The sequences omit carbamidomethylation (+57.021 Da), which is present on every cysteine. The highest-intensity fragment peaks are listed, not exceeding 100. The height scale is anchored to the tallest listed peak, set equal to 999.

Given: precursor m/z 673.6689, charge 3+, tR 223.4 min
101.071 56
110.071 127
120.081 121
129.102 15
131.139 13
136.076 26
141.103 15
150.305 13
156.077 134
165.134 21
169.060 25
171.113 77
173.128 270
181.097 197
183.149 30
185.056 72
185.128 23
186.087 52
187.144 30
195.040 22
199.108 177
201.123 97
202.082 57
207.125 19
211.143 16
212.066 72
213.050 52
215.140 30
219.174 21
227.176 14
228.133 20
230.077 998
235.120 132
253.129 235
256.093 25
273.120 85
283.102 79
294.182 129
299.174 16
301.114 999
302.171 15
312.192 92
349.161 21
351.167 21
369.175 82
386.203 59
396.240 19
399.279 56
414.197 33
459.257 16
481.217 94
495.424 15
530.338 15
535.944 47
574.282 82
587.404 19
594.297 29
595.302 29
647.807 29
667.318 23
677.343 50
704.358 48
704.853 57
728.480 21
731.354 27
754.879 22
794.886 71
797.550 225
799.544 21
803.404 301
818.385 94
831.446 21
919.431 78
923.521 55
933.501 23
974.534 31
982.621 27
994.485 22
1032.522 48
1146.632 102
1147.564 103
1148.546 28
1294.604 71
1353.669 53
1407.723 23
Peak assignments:
110.071	immonium H
120.081	immonium F
156.077	y1
171.113	int. PT-28
181.097	int. PT-18
183.149	int. IP-28
185.128	int. AI
186.087	int. NA
187.144	int. TI-28
199.108	int. PT
202.082	a2
211.143	int. IP
212.066	b2-18
213.050	b2-17
215.140	int. TI
228.133	int. LN
230.077	b2
235.120	y2-18
253.129	y2
273.120	a3
283.102	b3-18
294.182	int. IPT-18
299.174	int. NAI
301.114	b3
302.171	int. LTS
312.192	int. IPT
349.161	y3-18
386.203	a4
414.197	b4
459.257	int. PTIF
481.217	y4
574.282	y10(2+)
594.297	y5
647.807	y11(2+)
704.358	y12(2+)
704.853	b13-17(2+)
731.354	y6
754.879	y13(2+)
794.886	y14-17(2+)
803.404	y14(2+)
818.385	y7
919.431	y8
1032.522	y9
1147.564	y10
1294.604	y11
1407.723	y12
Rank 1: DNAIPTIFDLTSHLNNPH (99%)
Mods: none | Elemental formula: C89H135N25O29 | Mass error: -0.4 ppm | Cleavages seen: 15 of 17 | From protein: 52 kDa repressor of the inhibitor of the protein kinase (THAP12, O43422) | Protein positions: 79-96 | Order not fixed by the main ion series: D1-N2

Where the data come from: Species: Homo sapiens. Conditions of this sample: material: formalin-fixed paraffin-embedded tumor tissue; clinical group: diffuse large B-cell lymphoma; mixed: patient tumor and super-SILAC cell line standard; extract: tryptic peptides, strong anion exchange fractionation. The spectra were recorded with HCD fragmentation.